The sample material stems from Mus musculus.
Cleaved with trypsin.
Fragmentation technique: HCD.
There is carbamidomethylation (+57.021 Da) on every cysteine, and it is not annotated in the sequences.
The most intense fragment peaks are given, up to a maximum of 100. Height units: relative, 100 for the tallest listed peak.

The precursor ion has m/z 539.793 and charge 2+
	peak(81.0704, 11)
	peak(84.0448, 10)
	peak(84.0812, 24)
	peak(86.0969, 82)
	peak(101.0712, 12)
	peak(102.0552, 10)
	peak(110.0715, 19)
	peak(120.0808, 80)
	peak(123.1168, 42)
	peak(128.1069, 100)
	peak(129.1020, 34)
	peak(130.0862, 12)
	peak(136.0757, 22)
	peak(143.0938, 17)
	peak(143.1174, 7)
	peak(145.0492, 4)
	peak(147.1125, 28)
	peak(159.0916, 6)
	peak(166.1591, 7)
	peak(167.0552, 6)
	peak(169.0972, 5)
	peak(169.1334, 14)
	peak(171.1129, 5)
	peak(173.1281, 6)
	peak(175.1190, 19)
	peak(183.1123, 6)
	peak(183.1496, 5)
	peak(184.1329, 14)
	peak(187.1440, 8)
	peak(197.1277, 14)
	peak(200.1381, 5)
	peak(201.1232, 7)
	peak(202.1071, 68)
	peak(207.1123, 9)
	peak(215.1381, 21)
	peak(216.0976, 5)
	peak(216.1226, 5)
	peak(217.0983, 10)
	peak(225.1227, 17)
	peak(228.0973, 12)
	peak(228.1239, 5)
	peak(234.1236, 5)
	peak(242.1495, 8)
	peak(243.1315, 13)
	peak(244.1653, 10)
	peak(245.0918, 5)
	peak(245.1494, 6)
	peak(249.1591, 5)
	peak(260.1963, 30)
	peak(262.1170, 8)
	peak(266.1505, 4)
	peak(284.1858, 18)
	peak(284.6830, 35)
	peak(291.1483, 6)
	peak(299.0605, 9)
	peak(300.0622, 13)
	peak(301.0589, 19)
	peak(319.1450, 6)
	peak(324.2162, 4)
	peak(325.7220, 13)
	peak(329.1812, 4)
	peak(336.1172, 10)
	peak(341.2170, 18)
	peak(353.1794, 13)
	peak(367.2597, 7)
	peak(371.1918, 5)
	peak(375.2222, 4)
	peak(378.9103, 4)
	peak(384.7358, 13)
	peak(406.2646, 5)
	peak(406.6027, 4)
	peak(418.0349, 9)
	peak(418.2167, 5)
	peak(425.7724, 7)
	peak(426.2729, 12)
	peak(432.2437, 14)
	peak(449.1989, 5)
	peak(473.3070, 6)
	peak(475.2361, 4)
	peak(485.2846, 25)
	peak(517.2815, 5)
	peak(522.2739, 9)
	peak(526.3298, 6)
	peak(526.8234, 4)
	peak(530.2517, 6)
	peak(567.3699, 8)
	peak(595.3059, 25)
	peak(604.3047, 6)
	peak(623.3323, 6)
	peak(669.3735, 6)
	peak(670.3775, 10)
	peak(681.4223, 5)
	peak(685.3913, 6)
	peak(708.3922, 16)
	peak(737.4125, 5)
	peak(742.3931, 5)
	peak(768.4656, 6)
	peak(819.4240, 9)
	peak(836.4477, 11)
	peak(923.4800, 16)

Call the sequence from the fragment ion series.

The neutral mass is 1077.571 Da for the 2+ precursor at m/z 539.793.

y ladder, starting at 19.018 for water plus a proton, read from the C-terminus:
y1 147.1125: +128.0947 = K
y2 260.1963: +113.0838 = L/I
y3 375.2222: +115.0259 = D
y4 432.2437: +57.0215 = G
y5 595.3059: +163.0622 = Y
y6 708.3922: +113.0863 = L/I
y7 836.4477: +128.0555 = Q
y8 923.4800: +87.0323 = S
Gap from the last y ion to MH+: 155.10 = L/I with the terminal +42.01

b series | from N-terminus | start H+ (1.007):
b2 243.1315: +242.1242 = possibly E + L/I, or K + N
b3 371.1918: +128.0603 = Q

The peptide comes out as [Acetyl]-ISQLYGDLK, calculated mass 1077.571 Da. Telling L from I takes more than these masses.

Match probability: 85%
Annotation: 128.11 a1 | 86.10 immonium L/I | 129.10 y1-H2O | 260.20 y2 | 147.11 y1 | 595.31 y5 | 84.08 immonium K-NH3 | 136.08 immonium Y | 215.14 a2 | 225.12 b2-H2O | 708.39 y6 | 923.48 y8 | 432.24 y4 | 243.13 b2 | 353.18 b3-H2O | 101.07 immonium Q | 130.09 y1-NH3 | 836.45 y7 | 336.12 int YGD | 84.04 immonium Q-NH3 | 819.42 y7-NH3 | 449.20 int LYGD | 371.19 b3 | 375.22 y3 | 329.18 int SQL